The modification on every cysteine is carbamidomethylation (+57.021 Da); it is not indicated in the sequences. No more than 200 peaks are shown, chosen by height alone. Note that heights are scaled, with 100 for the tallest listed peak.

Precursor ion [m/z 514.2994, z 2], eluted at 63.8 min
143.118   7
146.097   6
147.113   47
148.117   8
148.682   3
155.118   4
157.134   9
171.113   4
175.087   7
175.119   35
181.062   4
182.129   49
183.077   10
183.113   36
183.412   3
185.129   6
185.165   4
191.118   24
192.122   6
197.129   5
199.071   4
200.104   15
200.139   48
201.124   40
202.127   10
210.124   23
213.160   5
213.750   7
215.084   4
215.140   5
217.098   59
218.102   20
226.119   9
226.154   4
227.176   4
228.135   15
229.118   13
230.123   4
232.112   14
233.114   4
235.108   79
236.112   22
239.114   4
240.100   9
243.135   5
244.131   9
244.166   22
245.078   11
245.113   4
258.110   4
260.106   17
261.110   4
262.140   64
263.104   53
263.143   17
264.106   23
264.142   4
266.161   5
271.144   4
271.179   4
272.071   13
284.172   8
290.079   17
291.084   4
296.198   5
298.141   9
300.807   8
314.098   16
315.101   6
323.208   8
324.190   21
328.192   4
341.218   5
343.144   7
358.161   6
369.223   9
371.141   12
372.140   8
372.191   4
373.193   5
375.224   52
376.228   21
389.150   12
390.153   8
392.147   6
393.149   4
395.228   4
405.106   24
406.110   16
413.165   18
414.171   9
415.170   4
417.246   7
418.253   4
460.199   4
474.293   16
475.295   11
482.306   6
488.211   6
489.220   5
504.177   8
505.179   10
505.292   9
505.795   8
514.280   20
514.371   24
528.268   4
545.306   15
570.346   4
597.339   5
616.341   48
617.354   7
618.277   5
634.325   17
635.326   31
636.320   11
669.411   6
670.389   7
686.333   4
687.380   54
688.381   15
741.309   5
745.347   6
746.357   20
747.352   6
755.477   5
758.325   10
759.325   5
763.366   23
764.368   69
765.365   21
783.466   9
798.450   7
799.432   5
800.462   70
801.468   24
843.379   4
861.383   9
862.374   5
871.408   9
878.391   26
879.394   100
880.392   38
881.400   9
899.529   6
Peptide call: QVLAAQLER [secure, 99%]
Mods: none
Molecular formula: C44H78N14O14
Monoisotopic mass: 1026.5822 Da
Intensity explained: 19%
Cleavages seen: 7 of 8
Source protein: Aldehyde dehydrogenase family 16 member A1 (Aldh16a1, Q3T1L0)
Protein positions: 604-612
Protein's organism: Rattus norvegicus
Neutral mass: 1026.584 Da
Order taken from the database: L7-E8
Ion assignments: y7 at 800.462, y6 at 687.380, y5 at 616.341, a2 at 200.139, y1 at 175.119, y7 M+1 at 801.468, b2-H2O at 210.124, b3-NH3 at 324.190, b2 at 228.135, y4 at 545.306, y6 M+1 at 688.381, prec-H2O^2 at 505.292, prec-H2O^2 M+1 at 505.795, b3-H2O at 323.208, y3 at 417.246, y8 at 899.529, b3 at 341.218, b4-NH3 at 395.228, y3 M+1 at 418.253
Probable second peptide in the scan: FDECVLDK (2+, m/z 513.23): y1 at 147.113, y2 at 262.140, b2 at 263.104, y3 at 375.224, b3 at 392.147, y4 at 474.293, y5 at 634.325, y6 at 763.366, y7 at 878.391

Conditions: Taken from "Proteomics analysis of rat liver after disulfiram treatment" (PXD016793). The specimen is from Rattus norvegicus. Protein digestion was performed with trypsin. Which instrument and fragmentation? Q Exactive and HCD.